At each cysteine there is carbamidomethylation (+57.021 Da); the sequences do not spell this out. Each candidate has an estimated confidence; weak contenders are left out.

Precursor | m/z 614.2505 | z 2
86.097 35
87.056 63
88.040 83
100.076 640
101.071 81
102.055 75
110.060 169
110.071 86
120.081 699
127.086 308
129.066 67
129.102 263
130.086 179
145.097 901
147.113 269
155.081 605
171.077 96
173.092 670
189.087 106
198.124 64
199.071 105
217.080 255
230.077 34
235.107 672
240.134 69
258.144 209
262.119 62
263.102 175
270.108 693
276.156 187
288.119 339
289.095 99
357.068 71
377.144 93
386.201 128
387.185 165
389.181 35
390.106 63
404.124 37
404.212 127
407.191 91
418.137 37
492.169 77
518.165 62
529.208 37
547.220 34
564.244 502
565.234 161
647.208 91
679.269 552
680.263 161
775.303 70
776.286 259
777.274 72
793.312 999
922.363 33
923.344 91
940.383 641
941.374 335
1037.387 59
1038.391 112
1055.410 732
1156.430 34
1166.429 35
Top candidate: ATDFNN[Deamidated]CQEK
Assignment confidence: almost certain
Alternatives: nothing close
Theoretical neutral mass: 1226.4874 Da
Precursor error: -0.7 ppm
Peak assignments:
y6: 793.312
a2: 145.097
y8: 1055.410
immonium F: 120.081
b3-H2O: 270.108
DF-CO internal: 235.107
b2: 173.092
y7: 940.383
b2-H2O: 155.081
y5: 679.269
y4: 564.244
b3: 288.119
y7 M+1: 941.374
y1: 147.113
y1-H2O: 129.102
y6-NH3: 776.286
TD internal: 217.080
y2-H2O: 258.144
y2: 276.156
y1-NH3: 130.086
DF internal: 263.102
y3-NH3: 387.185
y5 M+1: 680.263
y3-H2O: 386.201
y3: 404.212
y8-NH3: 1038.391
TD-CO internal: 189.087
TD-H2O internal: 199.071
CQ internal: 289.095
DFN internal: 377.144
immonium D: 88.040
immonium Q: 101.071
DFNN[Deamidated] internal: 492.169
immonium E: 102.055
y6-H2O: 775.303
NN[Deamidated]C internal: 390.106
immonium N: 87.056
FN internal: 262.119
NN[Deamidated]CQ internal: 518.165
y8-H2O: 1037.387
CQE internal: 418.137
N[Deamidated]CQ internal: 404.124
y4-NH3: 547.220
NN[Deamidated] internal: 230.077
y7-H2O: 922.363

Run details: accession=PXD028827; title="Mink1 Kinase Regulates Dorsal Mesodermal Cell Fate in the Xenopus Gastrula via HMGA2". In terms of species, the sample is from Xenopus tropicalis. Sample conditions: material: whole embryo lysate, soluble fraction; genotype: wild type; treatment: uninjected control; time: stage 11.5. Mass spectrometer: LTQ Orbitrap Elite.